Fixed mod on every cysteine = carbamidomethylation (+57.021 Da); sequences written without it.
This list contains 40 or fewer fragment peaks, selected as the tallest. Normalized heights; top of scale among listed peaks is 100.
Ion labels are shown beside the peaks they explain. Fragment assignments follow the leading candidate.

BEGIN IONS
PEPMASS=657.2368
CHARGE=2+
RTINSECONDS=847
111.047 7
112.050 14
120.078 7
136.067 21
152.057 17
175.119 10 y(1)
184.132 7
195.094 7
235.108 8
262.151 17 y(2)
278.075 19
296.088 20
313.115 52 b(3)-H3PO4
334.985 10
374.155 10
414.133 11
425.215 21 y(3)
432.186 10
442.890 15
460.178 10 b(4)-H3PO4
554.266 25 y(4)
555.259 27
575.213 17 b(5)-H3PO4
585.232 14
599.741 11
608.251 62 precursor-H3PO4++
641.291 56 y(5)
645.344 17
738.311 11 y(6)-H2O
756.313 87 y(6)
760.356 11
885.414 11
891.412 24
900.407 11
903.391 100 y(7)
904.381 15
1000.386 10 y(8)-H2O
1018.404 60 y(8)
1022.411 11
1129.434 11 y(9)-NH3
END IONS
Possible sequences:
  S(+79.97)QDFDSEYSR - confident
Formula: C51H73N14O25P | Mass error: -1.4 ppm | Backbone bonds with an ion: 8 of 9 | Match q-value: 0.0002 | Neutral mass: 1312.459 Da

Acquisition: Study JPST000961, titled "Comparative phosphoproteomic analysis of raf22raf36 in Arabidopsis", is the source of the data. Source organism: Arabidopsis thaliana. Protein cleavage by trypsin. Instrument of acquisition: TripleTOF 5600.